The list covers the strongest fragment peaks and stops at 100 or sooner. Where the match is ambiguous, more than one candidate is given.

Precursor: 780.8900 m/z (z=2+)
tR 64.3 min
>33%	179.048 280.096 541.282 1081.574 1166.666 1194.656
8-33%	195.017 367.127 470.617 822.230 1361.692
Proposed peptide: EKRPVNEEVISTC(+57.02) (confidence 90%)
Modifications: carbamidomethylation on C13; Chemical formula: C64H109N19O24S; Backbone bonds with an ion: 4 of 12; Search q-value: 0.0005; Precursor neutral mass: 1559.765 Da; Specificity: one end was not made by the enzyme; Order taken from the database: E1-V9
Fragment annotation: 179.05 (y1), 280.10 (y2), 367.13 (y3), 541.28 (b9++), 1081.57 (b9), 1194.66 (b10)

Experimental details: Origin (species): Physcomitrium patens. Sample details: material: protonema; treatment: low light; mixed genotypes: wild type background (plastid roGFP2 sensor line) and gr1 knockout. The enzyme used for digestion was trypsin. Peptides were fragmented with HCD and the spectra were recorded on Q Exactive.